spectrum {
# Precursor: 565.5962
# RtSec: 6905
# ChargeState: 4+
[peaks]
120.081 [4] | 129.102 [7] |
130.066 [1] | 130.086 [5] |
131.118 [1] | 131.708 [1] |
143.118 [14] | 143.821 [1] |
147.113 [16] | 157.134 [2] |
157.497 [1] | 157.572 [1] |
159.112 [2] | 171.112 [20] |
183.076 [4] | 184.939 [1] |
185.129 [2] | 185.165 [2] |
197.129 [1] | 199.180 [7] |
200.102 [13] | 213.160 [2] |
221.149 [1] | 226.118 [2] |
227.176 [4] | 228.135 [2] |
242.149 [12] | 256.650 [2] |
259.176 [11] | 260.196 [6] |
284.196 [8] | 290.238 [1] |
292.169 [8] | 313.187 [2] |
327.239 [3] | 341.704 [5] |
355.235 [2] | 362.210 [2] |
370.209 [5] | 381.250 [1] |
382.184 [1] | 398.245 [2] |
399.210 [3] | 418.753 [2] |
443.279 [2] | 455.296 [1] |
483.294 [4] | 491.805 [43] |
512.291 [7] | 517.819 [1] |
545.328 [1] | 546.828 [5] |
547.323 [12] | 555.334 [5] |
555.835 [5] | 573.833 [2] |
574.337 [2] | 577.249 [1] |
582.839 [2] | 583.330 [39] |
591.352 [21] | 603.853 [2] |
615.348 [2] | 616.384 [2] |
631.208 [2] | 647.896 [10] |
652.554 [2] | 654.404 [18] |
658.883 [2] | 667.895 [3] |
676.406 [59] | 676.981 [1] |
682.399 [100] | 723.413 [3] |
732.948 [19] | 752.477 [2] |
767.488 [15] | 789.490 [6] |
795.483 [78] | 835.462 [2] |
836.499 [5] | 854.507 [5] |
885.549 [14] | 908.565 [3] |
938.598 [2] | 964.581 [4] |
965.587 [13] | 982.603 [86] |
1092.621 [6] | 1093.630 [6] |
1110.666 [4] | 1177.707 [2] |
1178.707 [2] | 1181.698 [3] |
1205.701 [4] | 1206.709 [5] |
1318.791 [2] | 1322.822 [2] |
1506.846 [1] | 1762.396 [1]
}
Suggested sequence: [Carbamyl]-AQRLAVLLGLAQPPTRASLLK, probability 25%; alternatively anything else, probability 75%
Fragment annotation: b_6 682.40; y_9 982.60; b_7 795.48; y_13(2+) 676.41; y_9(2+) 491.81; b_5 583.33; y_11(2+) 591.35; internal AV 171.11; y_14(2+) 732.95; a_6 654.40; y_1 147.11; a_7 767.49; internal AV-CO 143.12; y_8 885.55; internal AQ 200.10; b_9 965.59; internal GLA 242.15; y_10-NH3(2+) 547.32; y_12(2+) 647.90; internal LAV 284.20; b_5(2+) 292.17; y_1-H2O 129.10; internal LL-CO 199.18; b_4 512.29; y_15(2+) 789.49; y_10-NH3 1093.63; y_2 260.20; y_10-H2O(2+) 546.83; y_1-NH3 130.09; y_10(2+) 555.84; b_6(2+) 341.70; internal GLAQ 370.21; a_5 555.33; y_10 1110.67; internal LL 227.18; b_9(2+) 483.29; b_3 399.21; b_8 908.57; y_11 1181.70; y_13-NH3(2+) 667.90; y_8(2+) 443.28; internal LAQ 313.19; internal LA 185.13; internal LGLA 355.24; b_7(2+) 398.25; internal LA-CO 157.13; internal QP 226.12; y_11-NH3(2+) 582.84; b_4(2+) 256.65; internal VL 213.16; internal VL-CO 185.17; b_3-NH3 382.18

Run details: In terms of species, the sample is from Trichoplusia ni. Experimental condition: strain: High Five cells; material: purified recombinant human UBR4/KCMF1/CALM1 complex with copurified insect proteins; extract: HisTrap affinity and size-exclusion purification. Proteins were cut into peptides with trypsin. Spectra were recorded on Orbitrap Exploris 480 using HCD fragmentation.